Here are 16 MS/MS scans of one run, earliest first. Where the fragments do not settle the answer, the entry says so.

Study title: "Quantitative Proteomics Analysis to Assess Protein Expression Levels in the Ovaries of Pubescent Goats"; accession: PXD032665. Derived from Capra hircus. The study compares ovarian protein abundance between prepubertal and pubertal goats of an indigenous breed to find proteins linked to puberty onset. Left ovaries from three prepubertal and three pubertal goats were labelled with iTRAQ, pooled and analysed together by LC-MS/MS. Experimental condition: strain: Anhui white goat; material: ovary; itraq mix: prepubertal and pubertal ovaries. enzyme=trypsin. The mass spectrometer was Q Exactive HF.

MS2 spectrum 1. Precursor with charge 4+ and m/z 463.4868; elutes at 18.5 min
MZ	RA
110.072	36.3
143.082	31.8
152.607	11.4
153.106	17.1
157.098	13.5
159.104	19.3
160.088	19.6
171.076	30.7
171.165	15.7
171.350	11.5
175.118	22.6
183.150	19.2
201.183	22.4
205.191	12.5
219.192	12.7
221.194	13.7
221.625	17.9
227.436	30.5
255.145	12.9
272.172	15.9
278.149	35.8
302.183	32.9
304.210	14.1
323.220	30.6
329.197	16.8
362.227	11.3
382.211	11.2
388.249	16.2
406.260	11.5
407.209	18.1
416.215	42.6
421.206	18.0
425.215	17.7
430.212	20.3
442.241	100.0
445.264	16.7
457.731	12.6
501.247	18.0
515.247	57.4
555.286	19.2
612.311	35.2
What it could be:
1) (itraq8)-DGTSGHP(ox)GPIGP(ox)P(ox)GPR [70%]
Neutral mass: 1849.918 Da
Explained peaks: 110.072 = immonium H; 143.082 = internal P(ox)G-CO; 171.076 = internal P(ox)G; 175.118 = y1; 221.625 = y4²⁺; 255.145 = y2-NH3; 272.172 = y2; 278.149 = y5²⁺; 329.197 = y3; 421.206 = b6-H2O²⁺; 425.215 = y13³⁺; 430.212 = b6²⁺; 442.241 = y4; 515.247 = b8²⁺; 555.286 = y5; 612.311 = y6

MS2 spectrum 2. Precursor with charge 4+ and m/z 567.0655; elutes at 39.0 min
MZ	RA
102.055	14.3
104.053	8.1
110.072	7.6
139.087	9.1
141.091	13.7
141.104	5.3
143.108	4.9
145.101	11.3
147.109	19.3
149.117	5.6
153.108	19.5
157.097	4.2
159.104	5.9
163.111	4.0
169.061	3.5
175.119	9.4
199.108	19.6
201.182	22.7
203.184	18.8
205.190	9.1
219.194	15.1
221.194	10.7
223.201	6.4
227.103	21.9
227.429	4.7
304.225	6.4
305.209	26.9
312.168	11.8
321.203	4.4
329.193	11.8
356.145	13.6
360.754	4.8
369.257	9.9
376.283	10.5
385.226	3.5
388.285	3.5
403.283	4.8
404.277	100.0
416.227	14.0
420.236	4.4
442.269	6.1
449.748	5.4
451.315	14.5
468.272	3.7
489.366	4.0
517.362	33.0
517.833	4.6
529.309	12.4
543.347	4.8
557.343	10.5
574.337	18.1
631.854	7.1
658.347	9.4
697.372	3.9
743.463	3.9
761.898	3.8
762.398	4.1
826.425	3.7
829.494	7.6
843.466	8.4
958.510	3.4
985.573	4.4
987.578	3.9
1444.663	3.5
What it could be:
1) (itraq8)-VIPEEMN(deam)GK(itraq8)ELSPGR [99%]
Modifications: an iTRAQ 8-plex tag on the N-terminus, deamidation on N7 and an iTRAQ 8-plex tag on K9 | Theoretical neutral mass: 2264.2296 Da | Neutral mass: 2264.233 Da | Order not shown by the fragments: G8-K9, P13-G14
Explained peaks: 102.055 = immonium E; 104.053 = immonium M; 175.119 = y1; 312.168 = y3-NH3; 329.193 = y3; 356.145 = internal PEE; 376.283 = a1; 404.277 = b1; 416.227 = y4; 489.366 = a2; 517.362 = b2; 529.309 = y5; 574.337 = y8²⁺; 631.854 = y9²⁺; 658.347 = y6; 697.372 = y10²⁺; 743.463 = b4; 761.898 = y11²⁺; 762.398 = y11²⁺+i; 826.425 = y12²⁺

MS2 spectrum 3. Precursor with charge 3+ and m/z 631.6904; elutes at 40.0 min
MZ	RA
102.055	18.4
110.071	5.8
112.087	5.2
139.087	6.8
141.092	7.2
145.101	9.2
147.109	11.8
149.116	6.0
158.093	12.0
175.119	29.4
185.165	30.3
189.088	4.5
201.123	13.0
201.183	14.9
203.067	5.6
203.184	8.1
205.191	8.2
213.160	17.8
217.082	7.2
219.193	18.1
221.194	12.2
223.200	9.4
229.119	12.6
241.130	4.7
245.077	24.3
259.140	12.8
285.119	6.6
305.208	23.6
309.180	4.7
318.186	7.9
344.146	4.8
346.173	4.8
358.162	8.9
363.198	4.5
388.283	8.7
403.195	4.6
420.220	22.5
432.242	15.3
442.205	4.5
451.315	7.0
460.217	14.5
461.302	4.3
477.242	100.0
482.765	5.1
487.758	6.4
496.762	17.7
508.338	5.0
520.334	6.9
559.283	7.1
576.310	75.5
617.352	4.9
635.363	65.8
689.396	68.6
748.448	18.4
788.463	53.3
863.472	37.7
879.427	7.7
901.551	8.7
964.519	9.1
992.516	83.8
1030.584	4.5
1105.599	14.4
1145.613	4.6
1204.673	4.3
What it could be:
1) K(itraq8)SDIDEIVLVGGSTR [60%]
2) (itraq8)-KSDIDEIVLVGGSTR [40%]
Positional isomers that this scan does not fully resolve.
Neutral mass: 1892.049 Da
Explained peaks for the first candidate: 102.055 = immonium E; 112.087 = immonium R-NH3; 158.093 = y1-NH3; 175.119 = y1; 185.165 = internal IV-CO; 189.088 = internal ST; 201.123 = internal DI-CO; 203.067 = internal SD; 213.160 = internal IV; 217.082 = internal DE-CO; 229.119 = internal DI; 245.077 = internal DE; 259.140 = y2-NH3; 309.180 = b3-H2O²⁺; 318.186 = b3²⁺; 344.146 = internal DID; 346.173 = y3-NH3; 358.162 = internal IDE; 363.198 = y3; 403.195 = y4-NH3; 420.220 = y4; 432.242 = b5²⁺; 460.217 = y5-NH3; 477.242 = y5; 487.758 = b6-H2O²⁺; 496.762 = b6²⁺; 520.334 = b2; 559.283 = y6-NH3; 576.310 = y6; 617.352 = b3-H2O; 635.363 = b3; 689.396 = y7; 748.448 = b4; 788.463 = y8; 863.472 = b5; 901.551 = y9; 964.519 = a6; 992.516 = b6; 1030.584 = y10; 1105.599 = b7; 1145.613 = y11; 1204.673 = b8

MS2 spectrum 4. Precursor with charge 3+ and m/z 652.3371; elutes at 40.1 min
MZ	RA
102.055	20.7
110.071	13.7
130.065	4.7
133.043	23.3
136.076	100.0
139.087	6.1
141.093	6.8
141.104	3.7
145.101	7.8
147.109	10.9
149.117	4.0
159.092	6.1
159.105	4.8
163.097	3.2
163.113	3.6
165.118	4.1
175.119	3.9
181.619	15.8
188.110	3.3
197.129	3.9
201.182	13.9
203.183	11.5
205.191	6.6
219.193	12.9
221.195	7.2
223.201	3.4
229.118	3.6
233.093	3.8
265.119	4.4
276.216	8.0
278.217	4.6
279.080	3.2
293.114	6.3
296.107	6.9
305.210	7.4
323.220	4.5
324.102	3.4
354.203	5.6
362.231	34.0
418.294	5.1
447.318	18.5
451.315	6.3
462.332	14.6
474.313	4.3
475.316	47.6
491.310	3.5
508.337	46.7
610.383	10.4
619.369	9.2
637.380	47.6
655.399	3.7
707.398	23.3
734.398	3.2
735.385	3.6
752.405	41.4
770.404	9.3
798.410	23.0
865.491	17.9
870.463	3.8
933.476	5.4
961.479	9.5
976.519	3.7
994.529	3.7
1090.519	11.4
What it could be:
1) (itraq8)-GLYC(cam)YELDE(cam)K(itraq8) [75%]
Neutral mass: 1953.989 Da
Explained peaks: 102.055 = immonium E; 133.043 = immonium C(cam); 136.076 = immonium Y; 229.118 = internal LD; 265.119 = internal YE-CO; 293.114 = internal YE; 296.107 = internal YC(cam)-CO; 305.210 = intact tag; 324.102 = internal YC(cam); 362.231 = b1; 447.318 = a2; 451.315 = y1; 475.316 = b2; 610.383 = a3; 619.369 = y2-H2O; 637.380 = y2; 734.398 = y3-H2O; 735.385 = y3-NH3; 752.405 = y3; 798.410 = b4; 865.491 = y4; 933.476 = a5; 961.479 = b5; 976.519 = y5-H2O; 994.529 = y5; 1090.519 = b6

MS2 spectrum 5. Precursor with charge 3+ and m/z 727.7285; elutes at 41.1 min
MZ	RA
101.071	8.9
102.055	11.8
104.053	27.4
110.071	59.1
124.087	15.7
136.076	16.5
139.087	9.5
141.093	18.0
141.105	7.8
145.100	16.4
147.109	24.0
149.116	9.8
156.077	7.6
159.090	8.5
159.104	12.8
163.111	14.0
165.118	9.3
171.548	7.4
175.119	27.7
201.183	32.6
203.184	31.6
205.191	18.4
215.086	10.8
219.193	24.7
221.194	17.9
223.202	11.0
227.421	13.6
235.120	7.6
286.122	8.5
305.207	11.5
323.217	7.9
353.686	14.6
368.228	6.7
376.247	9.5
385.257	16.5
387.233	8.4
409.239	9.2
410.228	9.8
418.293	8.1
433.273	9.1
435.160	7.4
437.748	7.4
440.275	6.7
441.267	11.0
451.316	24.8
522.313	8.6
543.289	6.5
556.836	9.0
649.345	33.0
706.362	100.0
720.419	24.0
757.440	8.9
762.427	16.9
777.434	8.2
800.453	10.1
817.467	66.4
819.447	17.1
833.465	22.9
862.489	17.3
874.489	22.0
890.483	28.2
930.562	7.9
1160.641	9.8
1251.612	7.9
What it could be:
1) (itraq8)-AASD(cam)IAMTELPPTHPIR [65%]
Neutral mass: 2180.164 Da
Explained peaks: 102.055 = immonium E; 104.053 = immonium M; 110.071 = immonium H; 175.119 = y1; 235.120 = internal HP; 368.228 = y3-NH3; 376.247 = b1; 385.257 = y3; 409.239 = y7²⁺; 522.313 = y4; 706.362 = b4; 720.419 = y6; 800.453 = y7-NH3; 817.467 = y7; 819.447 = b5; 862.489 = a6; 890.483 = b6; 930.562 = y8; 1160.641 = y10; 1251.612 = b9

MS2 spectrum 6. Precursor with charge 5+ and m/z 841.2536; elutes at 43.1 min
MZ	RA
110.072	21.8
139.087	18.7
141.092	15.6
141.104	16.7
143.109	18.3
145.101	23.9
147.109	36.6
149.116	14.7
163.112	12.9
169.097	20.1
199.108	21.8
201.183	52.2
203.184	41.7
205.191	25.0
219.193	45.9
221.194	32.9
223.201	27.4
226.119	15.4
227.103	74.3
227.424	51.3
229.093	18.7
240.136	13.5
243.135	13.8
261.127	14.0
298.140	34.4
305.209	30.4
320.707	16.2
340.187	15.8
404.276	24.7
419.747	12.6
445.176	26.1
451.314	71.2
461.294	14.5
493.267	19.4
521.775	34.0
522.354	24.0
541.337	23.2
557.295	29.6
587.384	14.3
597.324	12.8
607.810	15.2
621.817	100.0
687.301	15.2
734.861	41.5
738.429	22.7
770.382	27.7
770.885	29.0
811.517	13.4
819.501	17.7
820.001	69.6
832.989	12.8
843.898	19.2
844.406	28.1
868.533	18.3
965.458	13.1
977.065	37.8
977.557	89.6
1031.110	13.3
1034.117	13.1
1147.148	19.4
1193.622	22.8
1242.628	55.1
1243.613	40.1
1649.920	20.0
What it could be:
1) (itraq8)-VHVSEEGAEPEAM(ox)LEVLGPK(itraq8)PALPAGTEDTAK(itraq8) isolated at M+1 [80%]
Neutral mass: 4201.232 Da (M+1 peak)
Explained peaks: 110.072 = immonium H; 226.119 = internal PAG; 298.140 = internal AEP; 320.707 = b3²⁺; 404.276 = b1; 445.176 = internal PEAM(ox); 451.314 = y1; 493.267 = b6²⁺; 521.775 = b7²⁺; 522.354 = y2; 541.337 = b2; 557.295 = b8²⁺; 587.384 = internal GPK(itraq8); 597.324 = y9²⁺; 621.817 = b9²⁺; 687.301 = internal PEAM(ox)LE; 734.861 = b11²⁺; 738.429 = y4; 770.382 = b12²⁺; 770.885 = b12²⁺+i; 843.898 = b13²⁺; 844.406 = b13²⁺+i; 1193.622 = y9; 1242.628 = b9

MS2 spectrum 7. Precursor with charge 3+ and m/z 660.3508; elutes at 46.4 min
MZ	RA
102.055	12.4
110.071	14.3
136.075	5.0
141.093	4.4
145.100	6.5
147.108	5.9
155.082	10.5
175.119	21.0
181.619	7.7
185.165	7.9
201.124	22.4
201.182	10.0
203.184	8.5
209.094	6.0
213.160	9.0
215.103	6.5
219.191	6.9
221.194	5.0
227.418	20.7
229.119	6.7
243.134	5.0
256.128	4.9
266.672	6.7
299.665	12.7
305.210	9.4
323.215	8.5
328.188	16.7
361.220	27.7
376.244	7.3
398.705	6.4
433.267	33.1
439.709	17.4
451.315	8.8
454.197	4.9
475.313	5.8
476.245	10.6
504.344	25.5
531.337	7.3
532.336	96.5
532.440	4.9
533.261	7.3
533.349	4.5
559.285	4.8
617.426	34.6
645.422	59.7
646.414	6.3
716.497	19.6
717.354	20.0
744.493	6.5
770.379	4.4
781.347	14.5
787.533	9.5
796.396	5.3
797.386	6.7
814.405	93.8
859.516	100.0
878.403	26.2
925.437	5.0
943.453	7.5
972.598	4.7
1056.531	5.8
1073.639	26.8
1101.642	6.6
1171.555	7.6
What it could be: no reliable match
Neutral mass: 1978.031 Da

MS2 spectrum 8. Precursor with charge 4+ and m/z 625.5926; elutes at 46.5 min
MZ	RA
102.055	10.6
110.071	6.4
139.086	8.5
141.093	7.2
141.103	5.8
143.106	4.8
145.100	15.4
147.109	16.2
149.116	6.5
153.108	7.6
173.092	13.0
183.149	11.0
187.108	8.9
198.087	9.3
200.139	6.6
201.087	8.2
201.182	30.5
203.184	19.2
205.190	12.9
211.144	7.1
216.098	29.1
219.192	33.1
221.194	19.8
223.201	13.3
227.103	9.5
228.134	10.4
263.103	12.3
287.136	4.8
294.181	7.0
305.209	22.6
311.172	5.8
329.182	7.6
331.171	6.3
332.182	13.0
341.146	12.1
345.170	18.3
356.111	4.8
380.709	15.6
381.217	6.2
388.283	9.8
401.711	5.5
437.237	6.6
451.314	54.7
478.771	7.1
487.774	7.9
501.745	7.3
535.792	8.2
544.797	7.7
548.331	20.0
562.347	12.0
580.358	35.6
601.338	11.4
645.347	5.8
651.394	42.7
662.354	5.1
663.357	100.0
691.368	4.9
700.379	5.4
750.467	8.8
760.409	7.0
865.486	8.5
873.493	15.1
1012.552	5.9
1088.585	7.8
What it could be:
1) K(itraq8)DDPLTNLNTAFDVAEK(itraq8) [85%]
2) (itraq8)-KDDPLTNLNTAFDVAEK(itraq8) [10%]
Positional isomers that this scan does not fully resolve.
Modifications: an iTRAQ 8-plex tag on K1 and an iTRAQ 8-plex tag on K17 | Theoretical neutral mass: 2498.3478 Da | Neutral mass: 2498.341 Da | Order not shown by the fragments: K1-D2, N9-A11
Explained peaks for the first candidate: 102.055 = immonium E; 173.092 = internal TA; 183.149 = internal PL-CO; 198.087 = internal TN-H2O; 200.139 = internal NL-CO; 201.087 = internal AE; 211.144 = internal PL; 216.098 = internal TN; 228.134 = internal NL; 263.103 = internal FD; 305.209 = intact tag; 311.172 = internal LTN-H2O; 329.182 = internal LTN; 332.182 = b3²⁺; 380.709 = b4²⁺; 451.314 = y1; 478.771 = b6-H2O²⁺; 487.774 = b6²⁺; 535.792 = b7-H2O²⁺; 544.797 = b7²⁺; 548.331 = b2; 562.347 = y2-H2O; 580.358 = y2; 601.338 = b8²⁺; 645.347 = b3-H2O; 651.394 = y3; 663.357 = b3; 750.467 = y4; 760.409 = b4; 865.486 = y5; 873.493 = b5; 1012.552 = y6; 1088.585 = b7

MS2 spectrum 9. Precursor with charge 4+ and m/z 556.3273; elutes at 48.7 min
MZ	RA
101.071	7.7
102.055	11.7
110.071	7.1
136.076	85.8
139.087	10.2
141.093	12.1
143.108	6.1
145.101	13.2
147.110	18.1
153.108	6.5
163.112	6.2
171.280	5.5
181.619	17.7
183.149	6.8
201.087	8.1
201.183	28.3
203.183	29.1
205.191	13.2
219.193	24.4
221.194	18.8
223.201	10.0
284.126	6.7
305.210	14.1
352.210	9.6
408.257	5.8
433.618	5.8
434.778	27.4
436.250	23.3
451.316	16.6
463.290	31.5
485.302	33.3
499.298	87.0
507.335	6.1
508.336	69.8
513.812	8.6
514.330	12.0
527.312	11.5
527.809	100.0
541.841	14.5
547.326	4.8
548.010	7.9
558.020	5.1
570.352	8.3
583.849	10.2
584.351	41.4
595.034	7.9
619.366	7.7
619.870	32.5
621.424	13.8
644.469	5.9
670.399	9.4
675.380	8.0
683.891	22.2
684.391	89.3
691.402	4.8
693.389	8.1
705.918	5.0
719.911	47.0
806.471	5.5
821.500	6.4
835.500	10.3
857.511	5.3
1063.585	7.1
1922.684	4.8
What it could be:
1) (itraq8)-MK(itraq8)E(cam)IAEAYLGK(itraq8) [70%]
Neutral mass: 2221.280 Da
Explained peaks: 102.055 = immonium E; 136.076 = immonium Y; 201.087 = internal AE; 305.210 = intact tag; 408.257 = a1; 434.778 = b2²⁺; 436.250 = b1; 451.316 = y1; 508.336 = y2; 527.809 = b3²⁺; 584.351 = b4²⁺; 619.366 = internal K(itraq8)E(cam); 619.870 = b5²⁺; 621.424 = y3; 675.380 = b6-H2O²⁺; 684.391 = b6²⁺; 719.911 = b7²⁺

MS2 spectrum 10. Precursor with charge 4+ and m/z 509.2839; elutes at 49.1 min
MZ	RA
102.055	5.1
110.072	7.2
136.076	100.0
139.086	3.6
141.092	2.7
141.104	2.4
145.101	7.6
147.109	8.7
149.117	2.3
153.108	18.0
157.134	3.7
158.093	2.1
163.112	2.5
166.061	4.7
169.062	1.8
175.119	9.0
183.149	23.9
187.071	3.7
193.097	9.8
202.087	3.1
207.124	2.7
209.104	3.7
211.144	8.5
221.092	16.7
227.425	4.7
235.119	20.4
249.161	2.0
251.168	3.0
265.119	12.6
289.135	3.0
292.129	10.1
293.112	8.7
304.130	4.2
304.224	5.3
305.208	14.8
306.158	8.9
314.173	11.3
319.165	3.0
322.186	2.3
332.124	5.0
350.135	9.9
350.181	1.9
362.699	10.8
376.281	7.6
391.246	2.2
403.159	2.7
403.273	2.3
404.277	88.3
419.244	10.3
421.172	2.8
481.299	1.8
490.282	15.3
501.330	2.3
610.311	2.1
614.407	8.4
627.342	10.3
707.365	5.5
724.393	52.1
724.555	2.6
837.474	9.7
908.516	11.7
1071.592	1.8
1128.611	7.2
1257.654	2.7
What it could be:
1) (itraq8)-VPIYEGYALPHAIMR [99%]
Modifications: an iTRAQ 8-plex tag on the N-terminus | Theoretical neutral mass: 2033.1075 Da | Neutral mass: 2033.106 Da | Order not shown by the fragments: none
Explained peaks: 102.055 = immonium E; 110.072 = immonium H; 136.076 = immonium Y; 158.093 = y1-NH3; 169.062 = internal EG-H2O; 175.119 = y1; 183.149 = internal PI-CO; 187.071 = internal EG; 193.097 = internal GY-CO; 207.124 = internal PH-CO; 209.104 = internal HA; 211.144 = internal PI; 221.092 = internal GY; 235.119 = internal PH; 265.119 = internal YE-CO; 289.135 = y2-NH3; 292.129 = internal GYA; 293.112 = internal YE; 306.158 = y2; 314.173 = y5²⁺; 322.186 = internal HAI; 332.124 = internal YEG-H2O; 350.135 = internal YEG; 362.699 = y6²⁺; 376.281 = a1; 404.277 = b1; 419.244 = y3; 421.172 = internal EGYA; 490.282 = y4; 501.330 = b2; 610.311 = y5-NH3; 614.407 = b3; 627.342 = y5; 707.365 = y6-NH3; 724.393 = y6; 837.474 = y7; 908.516 = y8; 1071.592 = y9; 1128.611 = y10; 1257.654 = y11

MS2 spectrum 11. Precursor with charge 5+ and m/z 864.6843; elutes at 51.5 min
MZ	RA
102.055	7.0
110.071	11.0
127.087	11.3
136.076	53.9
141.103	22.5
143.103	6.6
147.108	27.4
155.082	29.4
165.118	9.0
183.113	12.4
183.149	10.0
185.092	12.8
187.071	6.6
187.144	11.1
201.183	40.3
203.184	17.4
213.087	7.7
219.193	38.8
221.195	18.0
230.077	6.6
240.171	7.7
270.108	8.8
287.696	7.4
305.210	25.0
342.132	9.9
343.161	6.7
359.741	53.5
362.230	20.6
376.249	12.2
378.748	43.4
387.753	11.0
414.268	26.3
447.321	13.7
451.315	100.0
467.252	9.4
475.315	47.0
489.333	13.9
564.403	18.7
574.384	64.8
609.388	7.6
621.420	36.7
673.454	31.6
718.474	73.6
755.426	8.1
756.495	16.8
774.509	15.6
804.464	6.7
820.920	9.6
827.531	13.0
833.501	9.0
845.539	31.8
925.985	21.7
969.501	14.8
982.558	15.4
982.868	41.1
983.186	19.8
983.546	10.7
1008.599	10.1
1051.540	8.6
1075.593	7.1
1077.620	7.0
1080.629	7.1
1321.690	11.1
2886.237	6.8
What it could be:
1) (itraq8)-GIVVTAYSPLGSPDRPWAK(itraq8)PEDPSILEDPGIK(itraq8) isolated at M+2 [90%]
Modifications: an iTRAQ 8-plex tag on the N-terminus, an iTRAQ 8-plex tag on K19 and an iTRAQ 8-plex tag on K32 | Theoretical neutral mass: 4316.3825 Da | Neutral mass: 4318.385 Da (M+2 peak) | Order not shown by the fragments: S8-E27
Explained peaks: 102.055 = immonium E; 127.087 = internal PG-CO; 136.076 = immonium Y; 155.082 = internal PG; 185.092 = internal SP; 213.087 = internal PD; 270.108 = internal DPG; 305.210 = intact tag; 359.741 = y4²⁺; 362.230 = b1; 447.321 = a2; 451.315 = y1; 475.315 = b2; 564.403 = y2; 574.384 = b3; 621.420 = y3; 673.454 = b4; 718.474 = y4; 756.495 = b5-H2O; 774.509 = b5; 827.531 = b6-H2O; 833.501 = y5; 845.539 = b6; 1008.599 = b7; 1077.620 = b8-H2O

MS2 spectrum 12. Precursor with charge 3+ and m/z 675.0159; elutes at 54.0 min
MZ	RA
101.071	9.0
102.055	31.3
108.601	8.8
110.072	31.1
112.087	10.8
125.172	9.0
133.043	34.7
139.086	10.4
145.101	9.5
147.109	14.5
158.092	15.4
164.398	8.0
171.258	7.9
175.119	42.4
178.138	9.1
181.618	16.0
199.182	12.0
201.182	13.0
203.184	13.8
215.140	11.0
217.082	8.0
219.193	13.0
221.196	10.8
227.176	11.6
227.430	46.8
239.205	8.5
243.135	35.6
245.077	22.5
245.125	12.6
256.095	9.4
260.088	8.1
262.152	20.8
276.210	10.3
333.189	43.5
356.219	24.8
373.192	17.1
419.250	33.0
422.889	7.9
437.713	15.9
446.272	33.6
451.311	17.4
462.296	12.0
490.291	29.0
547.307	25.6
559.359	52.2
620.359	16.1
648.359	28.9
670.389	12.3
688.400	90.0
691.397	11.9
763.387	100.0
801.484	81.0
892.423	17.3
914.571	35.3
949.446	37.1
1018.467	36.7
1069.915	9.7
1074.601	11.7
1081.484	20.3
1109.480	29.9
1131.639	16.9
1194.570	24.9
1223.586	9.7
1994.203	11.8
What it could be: none found
Neutral mass: 2022.026 Da

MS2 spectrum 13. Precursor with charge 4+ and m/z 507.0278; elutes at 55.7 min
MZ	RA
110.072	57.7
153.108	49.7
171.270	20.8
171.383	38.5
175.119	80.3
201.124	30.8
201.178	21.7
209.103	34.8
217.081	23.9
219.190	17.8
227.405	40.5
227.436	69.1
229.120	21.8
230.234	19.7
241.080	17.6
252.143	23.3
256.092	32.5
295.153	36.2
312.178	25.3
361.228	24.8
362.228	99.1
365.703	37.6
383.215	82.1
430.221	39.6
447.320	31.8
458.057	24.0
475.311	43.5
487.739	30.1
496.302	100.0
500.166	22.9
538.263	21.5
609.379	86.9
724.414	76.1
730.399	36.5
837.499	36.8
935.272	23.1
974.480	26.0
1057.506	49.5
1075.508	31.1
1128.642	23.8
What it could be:
1) (itraq8)-GLGT(-h2o)DEDTIIDIIAHR [50%]
2) (itraq8)-GLGTD(-h2o)EDTIIDIIAHR [25%]
3) (itraq8)-GLGTDED(-h2o)TIIDIIAHR [5%]
Positional isomers that this scan does not fully resolve.
Neutral mass: 2024.082 Da
Explained peaks for the first candidate: 110.072 = immonium H; 175.119 = y1; 201.124 = internal ID-CO; 209.103 = internal AH; 217.081 = internal DT; 229.120 = internal ID; 256.092 = internal GT(-h2o)D; 295.153 = y2-NH3; 312.178 = y2; 362.228 = b1; 383.215 = y3; 447.320 = a2; 475.311 = b2; 496.302 = y4; 609.379 = y5; 724.414 = y6; 730.399 = b5; 837.499 = y7; 974.480 = b7; 1057.506 = b8-H2O; 1075.508 = b8

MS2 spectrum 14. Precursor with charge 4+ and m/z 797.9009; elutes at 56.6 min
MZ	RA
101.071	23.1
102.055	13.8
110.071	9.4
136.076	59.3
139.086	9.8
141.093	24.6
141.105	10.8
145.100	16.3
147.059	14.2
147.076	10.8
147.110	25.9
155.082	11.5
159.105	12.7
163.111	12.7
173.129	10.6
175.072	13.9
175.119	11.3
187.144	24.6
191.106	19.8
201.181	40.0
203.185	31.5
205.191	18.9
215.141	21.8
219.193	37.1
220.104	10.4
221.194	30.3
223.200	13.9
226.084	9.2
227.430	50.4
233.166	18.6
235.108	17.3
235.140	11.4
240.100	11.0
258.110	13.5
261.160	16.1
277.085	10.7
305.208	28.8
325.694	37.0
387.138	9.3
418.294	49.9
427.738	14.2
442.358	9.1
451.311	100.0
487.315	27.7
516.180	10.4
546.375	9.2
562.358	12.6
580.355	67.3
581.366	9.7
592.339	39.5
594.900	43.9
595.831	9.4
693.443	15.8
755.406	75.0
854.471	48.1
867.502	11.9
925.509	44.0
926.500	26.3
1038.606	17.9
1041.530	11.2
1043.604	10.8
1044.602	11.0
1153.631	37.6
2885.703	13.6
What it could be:
1) (itraq8)-LC(pam)YVALDFEQEM(ox)ATAASSSSLEK(itraq8) [75%]
Neutral mass: 3187.574 Da
Explained peaks: 101.071 = immonium Q; 102.055 = immonium E; 136.076 = immonium Y; 418.294 = b1; 451.311 = y1; 562.358 = y2-H2O; 580.355 = y2; 592.339 = b2; 693.443 = y3; 755.406 = b3; 854.471 = b4; 867.502 = y5; 925.509 = b5; 1038.606 = b6; 1153.631 = b7

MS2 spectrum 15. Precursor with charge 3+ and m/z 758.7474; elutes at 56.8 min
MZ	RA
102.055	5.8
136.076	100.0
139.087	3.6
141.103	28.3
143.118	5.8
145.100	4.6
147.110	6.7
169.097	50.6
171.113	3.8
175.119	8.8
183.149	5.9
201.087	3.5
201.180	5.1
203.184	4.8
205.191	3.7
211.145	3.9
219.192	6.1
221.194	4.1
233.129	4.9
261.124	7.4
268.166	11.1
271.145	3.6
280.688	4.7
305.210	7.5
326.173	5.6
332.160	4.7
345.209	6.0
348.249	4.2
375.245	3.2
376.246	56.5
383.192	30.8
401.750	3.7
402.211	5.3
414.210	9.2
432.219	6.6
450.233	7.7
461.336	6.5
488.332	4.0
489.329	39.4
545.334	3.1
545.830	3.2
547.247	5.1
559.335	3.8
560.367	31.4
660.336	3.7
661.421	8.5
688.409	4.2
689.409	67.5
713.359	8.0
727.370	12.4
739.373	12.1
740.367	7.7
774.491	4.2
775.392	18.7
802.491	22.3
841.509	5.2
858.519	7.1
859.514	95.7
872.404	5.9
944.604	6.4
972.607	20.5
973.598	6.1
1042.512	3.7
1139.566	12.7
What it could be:
1) (itraq8)-AIAELGIYPAVDPLDST(-h2o)SR [25%]
2) (itraq8)-AIAELGIYPAVD(-h2o)PLDSTSR [20%]
3) (itraq8)-AIAELGIYPAVDPLDS(-h2o)TSR [20%]
4) (itraq8)-AIAELGIYPAVDPLDSTS(-h2o)R [20%]
Positional isomers that this scan does not fully resolve.
Neutral mass: 2273.220 Da
Explained peaks for the first candidate: 102.055 = immonium E; 136.076 = immonium Y; 141.103 = internal PA-CO; 143.118 = internal LG-CO; 169.097 = internal PA; 171.113 = internal LG; 175.119 = y1; 183.149 = internal PL-CO; 201.087 = internal AE; 211.145 = internal PL; 233.129 = internal YP-CO; 261.124 = internal YP; 268.166 = internal PAV; 305.210 = intact tag; 332.160 = internal YPA; 348.249 = a1; 376.246 = b1; 383.192 = internal PAVD; 414.210 = y4-H2O; 432.219 = y4; 461.336 = a2; 489.329 = b2; 547.247 = y5; 560.367 = b3; 660.336 = y6; 689.409 = b4; 739.373 = y7-H2O; 740.367 = y7-NH3; 802.491 = b5; 841.509 = b6-H2O; 859.514 = b6; 872.404 = y8; 944.604 = a7; 972.607 = b7; 1042.512 = y10; 1139.566 = y11

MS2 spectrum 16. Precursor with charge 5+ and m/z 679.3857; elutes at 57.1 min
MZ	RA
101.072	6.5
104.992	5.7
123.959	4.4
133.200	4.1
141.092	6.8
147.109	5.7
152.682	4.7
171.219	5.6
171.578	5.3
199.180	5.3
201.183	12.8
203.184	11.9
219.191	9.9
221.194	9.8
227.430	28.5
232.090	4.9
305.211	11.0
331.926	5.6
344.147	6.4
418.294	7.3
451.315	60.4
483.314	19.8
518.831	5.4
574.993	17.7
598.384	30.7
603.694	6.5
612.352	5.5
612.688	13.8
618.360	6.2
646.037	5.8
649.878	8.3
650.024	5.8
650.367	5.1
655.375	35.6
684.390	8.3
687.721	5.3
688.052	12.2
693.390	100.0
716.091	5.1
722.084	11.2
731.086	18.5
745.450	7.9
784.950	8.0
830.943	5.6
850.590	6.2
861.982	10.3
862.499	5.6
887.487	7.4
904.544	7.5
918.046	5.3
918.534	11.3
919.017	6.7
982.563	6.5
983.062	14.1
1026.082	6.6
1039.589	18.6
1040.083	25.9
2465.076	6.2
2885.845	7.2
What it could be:
1) (itraq8)-IK(itraq8)DAFDRNPGLQNLLLDDFFK(itraq8) isolated at M+1 [75%]
2) (itraq8)-IK(itraq8)DAFDRNPGLQN(deam)LLLDDFFK(itraq8) [20%]
The extra dalton could be deamidation or an isotope peak.
Neutral mass: 3391.892 Da (M+1 peak)
Explained peaks for the first candidate: 101.072 = immonium Q; 305.211 = intact tag; 418.294 = b1; 451.315 = y1; 483.314 = b3²⁺; 518.831 = b4²⁺; 574.993 = b10³⁺; 598.384 = y2; 612.688 = b11³⁺; 649.878 = b6²⁺; 655.375 = b12³⁺; 693.390 = b13³⁺; 731.086 = b14³⁺; 745.450 = y3; 784.950 = b8²⁺; 850.590 = b2; 861.982 = b10²⁺; 918.534 = b11²⁺; 982.563 = b12²⁺; 983.062 = b12²⁺+i; 1039.589 = b13²⁺; 1040.083 = b13²⁺+i